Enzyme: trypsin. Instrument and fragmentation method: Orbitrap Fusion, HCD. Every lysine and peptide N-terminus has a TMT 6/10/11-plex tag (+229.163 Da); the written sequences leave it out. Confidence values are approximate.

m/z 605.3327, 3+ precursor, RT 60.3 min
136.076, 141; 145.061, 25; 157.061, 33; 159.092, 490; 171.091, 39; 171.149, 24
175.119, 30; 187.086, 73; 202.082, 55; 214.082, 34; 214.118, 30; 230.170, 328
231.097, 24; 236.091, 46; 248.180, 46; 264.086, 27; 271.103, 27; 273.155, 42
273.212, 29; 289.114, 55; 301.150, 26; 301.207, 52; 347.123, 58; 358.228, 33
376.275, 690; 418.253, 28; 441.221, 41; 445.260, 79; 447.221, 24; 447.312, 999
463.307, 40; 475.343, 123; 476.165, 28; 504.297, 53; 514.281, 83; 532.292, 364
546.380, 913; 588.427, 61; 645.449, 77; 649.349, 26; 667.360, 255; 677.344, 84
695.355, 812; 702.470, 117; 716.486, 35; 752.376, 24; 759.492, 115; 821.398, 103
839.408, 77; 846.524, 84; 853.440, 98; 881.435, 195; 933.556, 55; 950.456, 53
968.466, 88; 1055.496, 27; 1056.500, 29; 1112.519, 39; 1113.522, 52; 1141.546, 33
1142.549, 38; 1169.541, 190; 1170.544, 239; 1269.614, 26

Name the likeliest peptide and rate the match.
AGSSYWSSGGVVAK
Assignment confidence: 99%
Competing matches: none

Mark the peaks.
136.076 immonium Y, 145.061 internal GS, 159.092 immonium W, 202.082 internal SGG, 214.118 internal GGV, 230.170 intact tag, 273.212 a1, 289.114 internal SSGG, 301.150 internal SGGV, 301.207 b1, 358.228 b2, 376.275 y1, 445.260 b3, 447.312 y2, 504.297 a4, 514.281 b4-18, 532.292 b4, 546.380 y3, 645.449 y4, 667.360 a5, 677.344 b5-18, 695.355 b5, 702.470 y5, 759.492 y6, 846.524 y7, 853.440 a6, 881.435 b6, 933.556 y8, 950.456 b7-18, 968.466 b7, 1055.496 b8, 1056.500 b8+i, 1112.519 b9, 1113.522 b9+i, 1141.546 a10, 1142.549 a10+i, 1169.541 b10, 1170.544 b10+i

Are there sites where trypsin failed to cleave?
No site was missed.

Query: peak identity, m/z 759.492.
The identity of the m/z 759.492 peak is y6: the last 6 residues (GGVVAK), charge 1+.

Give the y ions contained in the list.
y1, y2, y3, y4, y5, y6, y7 and y8.